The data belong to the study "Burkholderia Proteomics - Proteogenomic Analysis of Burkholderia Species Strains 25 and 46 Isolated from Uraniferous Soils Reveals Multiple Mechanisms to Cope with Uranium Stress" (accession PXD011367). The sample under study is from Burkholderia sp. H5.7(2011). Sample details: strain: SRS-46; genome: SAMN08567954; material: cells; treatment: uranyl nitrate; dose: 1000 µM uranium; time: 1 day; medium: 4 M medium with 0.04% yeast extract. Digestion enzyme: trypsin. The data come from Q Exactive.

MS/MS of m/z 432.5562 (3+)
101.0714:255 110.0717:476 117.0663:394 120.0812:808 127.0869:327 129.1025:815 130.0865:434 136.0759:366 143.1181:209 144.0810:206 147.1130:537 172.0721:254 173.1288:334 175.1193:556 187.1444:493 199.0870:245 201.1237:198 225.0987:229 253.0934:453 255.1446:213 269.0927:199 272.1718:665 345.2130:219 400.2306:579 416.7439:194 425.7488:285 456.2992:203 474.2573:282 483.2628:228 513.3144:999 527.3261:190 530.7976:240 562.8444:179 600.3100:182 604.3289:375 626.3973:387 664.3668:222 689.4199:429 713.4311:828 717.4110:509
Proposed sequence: (cam)-SWDHSIIQPR [60%] / (cam)-SWDHSILQPR [15%]
Leucine and isoleucine cannot be told apart here.
Precursor neutral mass: 1294.647 Da
Annotated peaks (top candidate): Q immonium = 101.0714, H immonium = 110.0717, a1 = 117.0663, internal-SI-CO = 173.1288, y1 = 175.1193, internal-SI = 201.1237, internal-HS = 225.0987, internal-DH = 253.0934, y2-NH3 = 255.1446, y2 = 272.1718, y3 = 400.2306, y7-H2O++ = 416.7439, y7++ = 425.7488, y8-H2O++ = 474.2573, y8++ = 483.2628, y4 = 513.3144, y5 = 626.3973, y6 = 713.4311